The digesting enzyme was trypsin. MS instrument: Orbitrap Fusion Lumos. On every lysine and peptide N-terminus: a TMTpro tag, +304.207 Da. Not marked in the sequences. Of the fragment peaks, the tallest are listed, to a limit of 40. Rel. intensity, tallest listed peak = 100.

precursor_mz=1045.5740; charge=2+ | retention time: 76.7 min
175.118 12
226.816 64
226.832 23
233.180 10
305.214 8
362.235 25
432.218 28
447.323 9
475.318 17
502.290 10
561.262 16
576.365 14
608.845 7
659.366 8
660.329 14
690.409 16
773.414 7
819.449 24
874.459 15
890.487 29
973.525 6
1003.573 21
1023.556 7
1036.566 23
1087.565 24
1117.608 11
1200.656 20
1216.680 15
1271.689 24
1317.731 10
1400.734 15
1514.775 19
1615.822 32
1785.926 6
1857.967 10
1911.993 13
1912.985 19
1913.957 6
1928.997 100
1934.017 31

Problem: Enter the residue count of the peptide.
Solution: Peptide length = 17 residues.

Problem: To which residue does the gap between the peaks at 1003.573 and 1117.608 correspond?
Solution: Spacing 114.035 -> asparagine (N), residue mass 114.043.

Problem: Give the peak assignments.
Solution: 175.118 y1 +R, 432.218 y4 +AGE, 561.262 y5 +E, 660.329 y6 +V, 773.414 y7 +L, 874.459 y8 +T, 973.525 y9 +V, 1087.565 y10 +N, 1200.656 y11 +L, 1271.689 y12 +A, 1400.734 y13 +E, 1514.775 y14 +N, 1615.822 y15 +T, 362.235 b1 +G, 475.318 b2 +L, 576.365 b3 +T, 690.409 b4 +N, 819.449 b5 +E, 890.487 b6 +A, 1003.573 b7 +L, 1117.608 b8 +N, 1216.680 b9 +V, 1317.731 b10 +T, 447.323 a2, 1036.566 prec-H2O^2, 305.214 cleaved tag

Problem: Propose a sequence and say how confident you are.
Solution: GLTNEALNVTLVEAGER, 0.99

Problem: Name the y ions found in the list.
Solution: y1, y4, y5, y6, y7, y8, y9, y10, y11, y12, y13, y14 and y15.

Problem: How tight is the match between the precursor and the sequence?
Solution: The calculated m/z equals 1045.5743; accordingly, the error equals -0.3 ppm.

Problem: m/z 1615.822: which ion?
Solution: Assignment for m/z 1615.822: y15, i.e. the last 15 residues (TNEALNVTLVEAGER), charge 1+.

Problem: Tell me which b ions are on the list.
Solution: b1, b2, b3, b4, b5, b6, b7, b8, b9 and b10.